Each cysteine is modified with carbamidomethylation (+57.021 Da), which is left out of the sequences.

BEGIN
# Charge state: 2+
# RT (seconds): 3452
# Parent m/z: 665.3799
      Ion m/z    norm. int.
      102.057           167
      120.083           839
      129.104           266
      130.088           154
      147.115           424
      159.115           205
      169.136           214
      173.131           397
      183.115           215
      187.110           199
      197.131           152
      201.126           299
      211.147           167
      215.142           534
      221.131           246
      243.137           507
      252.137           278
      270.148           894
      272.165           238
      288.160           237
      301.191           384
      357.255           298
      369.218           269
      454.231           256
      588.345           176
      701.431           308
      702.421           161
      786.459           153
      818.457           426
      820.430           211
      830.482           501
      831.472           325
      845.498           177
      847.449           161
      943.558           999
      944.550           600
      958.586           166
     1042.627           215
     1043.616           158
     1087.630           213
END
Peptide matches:
  LEELNLNFPLK 90%
PTMs: none; Chemical formula: C62H100N14O18; Calculated monoisotopic mass: 1328.7340 Da; Matched intensity: 29%; Bond coverage: 5 of 10; Protein match: PLP-dependent aminotransferase family protein (RAK27_07035, A0AAW9JXP1); Position in protein: 247-257; Species: Carnobacterium maltaromaticum; Neutral mass: 1328.745 Da; Residues whose order the peaks leave open: L1-E2, N5-F8, P9-L10
Ions assigned: imm F 120.083, a2 215.142, b2 243.137, y1 147.115, y3 357.255, y1-H2O 129.104, y9 1087.630, y7 845.498, imm E 102.057, y8 958.586, y1-NH3 130.088
Apparently also in the isolation window: VSTVLELNDLVK/2 at m/z 665.39, with b2 187.110, b3 288.160, y5 588.345, y6 701.431, y8 943.558, y9 1042.627

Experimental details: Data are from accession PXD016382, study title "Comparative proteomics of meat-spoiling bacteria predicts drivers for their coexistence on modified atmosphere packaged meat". Experimental condition: material: bacterial cells; medium: meat simulation medium; time: exponential growth phase. Digest: trypsin. Peptides were fragmented with HCD and the spectra were recorded on Q Exactive HF-X.